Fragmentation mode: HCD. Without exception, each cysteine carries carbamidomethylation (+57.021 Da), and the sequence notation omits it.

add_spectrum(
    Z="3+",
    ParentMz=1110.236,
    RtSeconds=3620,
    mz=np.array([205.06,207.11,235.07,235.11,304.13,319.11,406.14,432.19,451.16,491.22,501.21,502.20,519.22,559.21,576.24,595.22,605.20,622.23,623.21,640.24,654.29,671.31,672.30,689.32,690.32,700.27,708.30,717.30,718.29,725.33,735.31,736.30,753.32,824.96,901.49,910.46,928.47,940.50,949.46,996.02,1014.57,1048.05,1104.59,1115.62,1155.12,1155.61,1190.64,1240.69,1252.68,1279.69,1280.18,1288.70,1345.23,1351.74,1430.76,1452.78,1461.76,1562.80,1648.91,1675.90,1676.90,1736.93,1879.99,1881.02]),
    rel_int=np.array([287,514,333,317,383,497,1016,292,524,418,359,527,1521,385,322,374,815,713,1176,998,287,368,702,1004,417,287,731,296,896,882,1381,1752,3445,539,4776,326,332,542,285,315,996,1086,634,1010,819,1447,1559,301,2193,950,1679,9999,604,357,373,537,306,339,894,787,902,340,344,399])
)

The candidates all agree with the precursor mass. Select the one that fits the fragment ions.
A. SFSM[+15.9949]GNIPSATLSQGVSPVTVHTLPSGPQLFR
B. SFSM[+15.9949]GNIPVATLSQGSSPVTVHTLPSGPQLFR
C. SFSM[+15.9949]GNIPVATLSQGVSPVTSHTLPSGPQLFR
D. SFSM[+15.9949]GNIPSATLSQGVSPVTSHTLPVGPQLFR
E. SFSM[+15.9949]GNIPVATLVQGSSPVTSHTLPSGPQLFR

B, SFSM[+15.9949]GNIPVATLSQGSSPVTVHTLPSGPQLFR. Count of matched b and y ions: 14 for A, 21 for B, 17 for C, 10 for D and 16 for E.

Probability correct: 0.99
Peak labels: 901.49: y(8), 1014.57: y(9), 1115.62: y(10), 1252.68: y(11), 1351.74: y(12), 1452.78: y(13), 1648.91: y(15), 824.96: y(15)(2+), 1879.99: y(18), 940.50: y(18)(2+), 1048.05: y(20)(2+), 1104.59: y(21)(2+), 1155.12: y(22)(2+), 1190.64: y(23)(2+), 1288.70: y(25)(2+), 1345.23: y(26)(2+), 1430.76: y(28)(2+), 235.11: b(2), 640.24: b(6), 753.32: b(7), 949.46: b(9), 996.02: y(19)-NH3(2+), 1279.69: y(25)-H2O(2+), 1280.18: y(25)-NH3(2+), 304.13: b(3)-H2O, 451.16: b(4)-H2O, 576.24: b(6)-CH4SO, 622.23: b(6)-H2O, 623.21: b(6)-NH3, 689.32: b(7)-CH4SO, 735.31: b(7)-H2O, 736.30: b(7)-NH3, 207.11: a(2), 725.33: a(7), 205.06: internal-M[+15.9949]G, 235.07: internal-SM[+15.9949], 319.11: internal-M[+15.9949]GN, 406.14: internal-SM[+15.9949]GN, 432.19: internal-M[+15.9949]GNI, 1155.61: y(22)(2+) 13C